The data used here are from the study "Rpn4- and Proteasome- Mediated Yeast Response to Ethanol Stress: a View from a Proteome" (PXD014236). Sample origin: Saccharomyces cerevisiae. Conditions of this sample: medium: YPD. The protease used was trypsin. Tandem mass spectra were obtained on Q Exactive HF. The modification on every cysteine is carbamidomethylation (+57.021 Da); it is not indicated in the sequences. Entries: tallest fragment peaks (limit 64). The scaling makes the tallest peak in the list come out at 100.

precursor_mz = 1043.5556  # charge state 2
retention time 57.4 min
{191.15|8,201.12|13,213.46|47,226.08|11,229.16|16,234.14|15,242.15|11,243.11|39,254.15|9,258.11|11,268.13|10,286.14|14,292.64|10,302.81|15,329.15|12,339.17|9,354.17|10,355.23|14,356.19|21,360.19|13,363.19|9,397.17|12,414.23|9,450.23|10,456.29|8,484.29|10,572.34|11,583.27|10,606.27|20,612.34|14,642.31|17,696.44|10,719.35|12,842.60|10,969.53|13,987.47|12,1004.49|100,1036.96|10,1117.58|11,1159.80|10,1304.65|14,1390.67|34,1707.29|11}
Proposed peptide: KNQILVSGEIPSTLNEESK 0.90
Mods: none
Molecular formula: C89H152N24O33
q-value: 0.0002
Organism: Saccharomyces cerevisiae
Observed mass: 2085.097 Da
Termini: one end was not made by the enzyme
Order taken from the database: K1-I4, L5-V6, S7-E9, P11-T13, N15-E16, S18-K19
Ions assigned: 234.14 -> y2, 363.19 -> y3, 606.27 -> y5, 719.35 -> y6, 1004.49 -> y9, 1117.58 -> y10, 1390.67 -> y13, 484.29 -> b4, 696.44 -> b6, 969.53 -> b9, 987.47 -> y9-NH3, 354.17 -> b3-NH3, 456.29 -> a4, 268.13 -> int. PST-H2O, 286.14 -> int. PST, 355.23 -> int. QIL, 356.19 -> int. NQI, 642.31 -> int. PSTLNE